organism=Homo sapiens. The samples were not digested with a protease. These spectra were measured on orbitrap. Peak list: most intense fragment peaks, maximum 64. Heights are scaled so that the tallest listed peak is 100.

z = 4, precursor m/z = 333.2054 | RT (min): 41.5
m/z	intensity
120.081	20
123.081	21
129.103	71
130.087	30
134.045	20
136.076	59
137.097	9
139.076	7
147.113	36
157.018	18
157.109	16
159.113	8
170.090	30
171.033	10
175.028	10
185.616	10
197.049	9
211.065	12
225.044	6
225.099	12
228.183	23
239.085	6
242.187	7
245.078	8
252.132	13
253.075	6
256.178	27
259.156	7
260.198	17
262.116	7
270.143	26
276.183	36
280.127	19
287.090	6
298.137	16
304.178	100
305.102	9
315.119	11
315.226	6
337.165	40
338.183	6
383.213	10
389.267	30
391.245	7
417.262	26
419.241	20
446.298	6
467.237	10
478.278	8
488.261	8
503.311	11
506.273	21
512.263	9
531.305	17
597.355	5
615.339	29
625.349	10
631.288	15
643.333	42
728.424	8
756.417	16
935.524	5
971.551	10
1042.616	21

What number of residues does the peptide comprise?
11 residues long.

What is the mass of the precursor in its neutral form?
1328.792 Da, calculated as (m/z − 1.00728) × 4.

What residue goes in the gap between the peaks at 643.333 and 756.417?
Between the peaks lies a gap of 113.084, matching leucine or isoleucine (L/I), for which the residue mass is 113.084.

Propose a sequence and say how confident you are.
RVYSHLKSVLK, firm, 99%

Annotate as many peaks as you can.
{"b2-NH3++": 120.081, "y1-H2O": 129.103, "y1-NH3": 130.087, "immonium Y": 136.076, "y1": 147.113, "a2": 228.183, "y2-H2O": 242.187, "b2": 256.178, "y2": 260.198, "internal-SHL": 338.183, "a3": 391.245, "b3": 419.241, "y4": 446.298, "a4": 478.278, "b4-H2O": 488.261, "b4": 506.273, "a5": 615.339, "b5": 643.333, "a6": 728.424, "b6": 756.417, "b8": 971.551}

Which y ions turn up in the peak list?
y1, y2 and y4.

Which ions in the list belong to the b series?
b2, b3, b4, b5, b6 and b8.

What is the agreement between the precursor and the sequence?
Calculated m/z 333.2055 implies an error of -0.3 ppm.